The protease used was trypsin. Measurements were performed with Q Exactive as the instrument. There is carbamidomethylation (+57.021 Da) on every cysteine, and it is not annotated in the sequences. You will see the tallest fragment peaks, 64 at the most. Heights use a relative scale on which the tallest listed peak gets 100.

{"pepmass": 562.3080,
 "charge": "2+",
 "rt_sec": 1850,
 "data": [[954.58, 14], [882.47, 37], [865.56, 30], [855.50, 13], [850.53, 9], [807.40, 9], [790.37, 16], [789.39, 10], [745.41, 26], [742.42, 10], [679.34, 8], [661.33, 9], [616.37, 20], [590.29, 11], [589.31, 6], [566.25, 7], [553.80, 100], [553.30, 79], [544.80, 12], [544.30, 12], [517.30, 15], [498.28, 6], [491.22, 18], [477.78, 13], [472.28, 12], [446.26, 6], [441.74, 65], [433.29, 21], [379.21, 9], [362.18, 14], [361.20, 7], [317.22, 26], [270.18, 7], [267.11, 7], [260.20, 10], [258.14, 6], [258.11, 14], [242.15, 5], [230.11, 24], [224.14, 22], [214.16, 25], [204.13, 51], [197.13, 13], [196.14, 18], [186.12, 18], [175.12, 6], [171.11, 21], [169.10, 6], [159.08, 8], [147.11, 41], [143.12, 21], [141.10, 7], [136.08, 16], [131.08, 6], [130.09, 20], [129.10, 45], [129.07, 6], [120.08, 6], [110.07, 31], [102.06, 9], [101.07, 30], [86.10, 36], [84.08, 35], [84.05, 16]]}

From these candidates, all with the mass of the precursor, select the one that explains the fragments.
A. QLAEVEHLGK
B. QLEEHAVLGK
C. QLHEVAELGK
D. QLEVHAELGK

Pick C, QLHEVAELGK. How many b and y ions match? 8 for A, 8 for B, 13 for C and 10 for D.

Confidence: near certain
Matched peaks: y1 +K at 147.11, y2 +G at 204.13, y3 +L at 317.22, y4 +E at 446.26, y5 +A at 517.30, y6 +V at 616.37, y7 +E at 745.41, y8 +H at 882.47, y8^2+ at 441.74, y9^2+ +L at 498.28, b2 +QL at 242.15, b3 +H at 379.21, b7 at 807.40, y1-H2O at 129.10, y1-NH3 at 130.09, y2-H2O at 186.12, b2-H2O at 224.14, b3-H2O at 361.20, b3-NH3 at 362.18, b4-NH3 at 491.22, b5-H2O at 589.31, b5-NH3 at 590.29, b6-NH3 at 661.33, b7-H2O at 789.39, b7-NH3 at 790.37, a1 at 101.07, a2 at 214.16, p-H2O^2+ at 553.30, p-NH3^2+ at 553.80, int VA-CO at 143.12, int VA at 171.11, int HE at 267.11, imm E-H2O at 84.05, imm K-NH3 at 84.08, imm L/I at 86.10, imm E at 102.06, imm H at 110.07